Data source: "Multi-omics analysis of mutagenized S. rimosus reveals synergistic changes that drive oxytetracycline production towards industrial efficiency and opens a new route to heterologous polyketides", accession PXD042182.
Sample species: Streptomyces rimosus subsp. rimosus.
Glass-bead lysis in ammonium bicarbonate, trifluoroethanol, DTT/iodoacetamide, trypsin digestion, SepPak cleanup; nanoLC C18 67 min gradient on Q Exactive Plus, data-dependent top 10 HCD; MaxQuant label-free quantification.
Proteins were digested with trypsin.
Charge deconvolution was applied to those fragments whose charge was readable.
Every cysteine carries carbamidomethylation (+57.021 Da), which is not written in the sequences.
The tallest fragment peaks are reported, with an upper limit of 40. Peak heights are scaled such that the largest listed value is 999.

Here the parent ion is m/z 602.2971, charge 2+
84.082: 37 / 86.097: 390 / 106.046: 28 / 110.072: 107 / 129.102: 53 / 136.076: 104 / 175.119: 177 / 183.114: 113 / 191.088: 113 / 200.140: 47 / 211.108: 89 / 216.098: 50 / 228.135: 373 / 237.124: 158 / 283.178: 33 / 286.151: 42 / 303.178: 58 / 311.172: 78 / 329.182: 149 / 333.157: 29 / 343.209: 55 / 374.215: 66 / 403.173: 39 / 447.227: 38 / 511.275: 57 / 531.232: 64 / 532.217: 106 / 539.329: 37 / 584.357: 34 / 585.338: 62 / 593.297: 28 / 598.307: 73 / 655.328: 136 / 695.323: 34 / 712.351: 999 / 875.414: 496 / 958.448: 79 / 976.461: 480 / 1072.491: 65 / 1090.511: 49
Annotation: 175.12 is y1, 303.18 is y2, 374.22 is y3, 511.28 is y4, 598.31 is y5, 655.33 is y6, 712.35 is y7, 875.41 is y8, 976.46 is y9, 1090.51 is y10, 228.14 is b2, 329.18 is b3, 286.15 is y2-NH3, 695.32 is y7-NH3, 958.45 is y9-H2O, 1072.49 is y10-H2O, 211.11 is b2-NH3, 311.17 is b3-H2O, 200.14 is a2, 593.30 is prec-H2O++, 216.10 is NT internal, 86.10 is imm L/I, 110.07 is imm H, 136.08 is imm Y
Match: LNTYGGSHAQR [confident, 99%]
Modifications: none; Molecular formula: C50H78N18O17; Precursor mass error: +0.3 ppm; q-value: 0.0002; Protein: Tetratricopeptide repeat protein 38 (SRIMR7_06515, A0ABY3YVW4); Position in protein: 392-402; Organism: Streptomyces rimosus; Residues whose order the peaks leave open: none